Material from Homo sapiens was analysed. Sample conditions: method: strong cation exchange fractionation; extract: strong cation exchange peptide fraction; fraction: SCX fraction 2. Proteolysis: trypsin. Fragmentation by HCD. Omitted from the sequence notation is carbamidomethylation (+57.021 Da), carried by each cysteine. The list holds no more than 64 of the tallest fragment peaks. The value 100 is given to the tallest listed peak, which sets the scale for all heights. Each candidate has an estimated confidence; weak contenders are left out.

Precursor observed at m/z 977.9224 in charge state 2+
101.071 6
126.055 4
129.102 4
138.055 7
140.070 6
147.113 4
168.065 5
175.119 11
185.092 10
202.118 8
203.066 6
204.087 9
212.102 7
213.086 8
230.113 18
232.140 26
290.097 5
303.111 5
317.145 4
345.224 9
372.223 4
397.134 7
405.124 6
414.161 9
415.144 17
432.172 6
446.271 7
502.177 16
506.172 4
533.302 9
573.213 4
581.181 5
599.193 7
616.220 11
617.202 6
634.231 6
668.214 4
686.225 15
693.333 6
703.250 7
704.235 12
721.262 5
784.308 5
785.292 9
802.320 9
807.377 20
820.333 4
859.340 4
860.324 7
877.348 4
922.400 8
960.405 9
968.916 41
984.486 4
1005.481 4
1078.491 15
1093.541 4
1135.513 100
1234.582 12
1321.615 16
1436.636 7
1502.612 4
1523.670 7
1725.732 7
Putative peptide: QTSDSDSVGVGDNCSTLGR
Estimated confidence: near certain, 99%
Mass error: -1.6 ppm | Matched intensity: 78% | Bonds covered: 16 of 18 | Protein match: Actin filament-associated protein 1-like 1 (AFAP1L1, Q8TED9) | Observed mass: 1953.830 Da
Peak annotations:
mz,ion
101.071,a1
175.119,y1
202.118,a2
203.066,int. SD
212.102,b2-H2O
213.086,b2-NH3
230.113,b2
232.140,y2
290.097,int. SDS
317.145,b3
345.224,y3
405.124,int. SDSD
414.161,b4-H2O
415.144,b4-NH3
432.172,b4
446.271,y4
502.177,b5-NH3
533.302,y5
616.220,b6-H2O
617.202,b6-NH3
634.231,b6
693.333,y6
703.250,b7-H2O
704.235,b7-NH3
721.262,b7
802.320,b8-H2O
807.377,y7
820.333,b8
859.340,b9-H2O
860.324,b9-NH3
877.348,b9
922.400,y8
968.916,precursor-H2O++
1078.491,y10
1135.513,y11
1234.582,y12
1321.615,y13
1436.636,y14
1523.670,y15
1725.732,y17